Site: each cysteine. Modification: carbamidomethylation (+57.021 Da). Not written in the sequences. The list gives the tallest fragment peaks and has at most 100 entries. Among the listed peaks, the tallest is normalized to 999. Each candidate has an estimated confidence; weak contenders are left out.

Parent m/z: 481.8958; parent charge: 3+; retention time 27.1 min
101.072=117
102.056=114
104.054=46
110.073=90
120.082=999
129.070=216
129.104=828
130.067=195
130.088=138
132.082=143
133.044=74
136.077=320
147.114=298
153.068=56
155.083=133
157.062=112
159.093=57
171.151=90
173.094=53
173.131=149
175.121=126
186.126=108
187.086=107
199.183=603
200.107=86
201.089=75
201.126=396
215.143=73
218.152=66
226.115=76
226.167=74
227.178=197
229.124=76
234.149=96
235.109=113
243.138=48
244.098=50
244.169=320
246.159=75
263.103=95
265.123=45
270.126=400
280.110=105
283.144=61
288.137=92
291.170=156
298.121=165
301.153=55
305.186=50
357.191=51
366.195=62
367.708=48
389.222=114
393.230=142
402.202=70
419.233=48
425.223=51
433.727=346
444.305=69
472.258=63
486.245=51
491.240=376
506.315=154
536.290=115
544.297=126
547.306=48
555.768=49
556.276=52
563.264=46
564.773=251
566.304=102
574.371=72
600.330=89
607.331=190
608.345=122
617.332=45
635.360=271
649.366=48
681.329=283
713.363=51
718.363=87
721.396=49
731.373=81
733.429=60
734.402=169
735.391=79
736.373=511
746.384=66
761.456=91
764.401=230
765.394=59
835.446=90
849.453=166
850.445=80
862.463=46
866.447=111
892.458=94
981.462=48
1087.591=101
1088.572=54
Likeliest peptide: EWFDGKDFQGSK, 99%
Molecular formula: C66H90N16O21
Theoretical neutral mass: 1442.6466 Da
Precursor error: +13.1 ppm
Taxon: Homo sapiens
Neutral mass: 1442.666 Da
Cleavage: one end was not made by the enzyme
Marked peaks: 101.072 Imm-Q, 102.056 a1, 120.082 Imm-F, 129.104 y1-H2O, 130.088 y1-NH3, 147.114 y1, 159.093 Imm-W, 234.149 y2, 288.137 a2, 291.170 y3, 298.121 b2-H2O, 301.153 DGK internal, 402.202 y4-NH3, 419.233 y4, 433.727 y8++, 491.240 y9++, 555.768 y10-H2O++, 564.773 y10++, 566.304 y5, 681.329 y6, 866.447 y8

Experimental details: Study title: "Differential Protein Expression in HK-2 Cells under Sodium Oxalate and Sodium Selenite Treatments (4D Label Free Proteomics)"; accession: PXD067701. This one is from Homo sapiens. Conditions of this sample: strain: HK-2; material: cells. Peptides were generated by digestion with trypsin. The peptide ions were fragmented by HCD; the mass spectrometer was Q Exactive.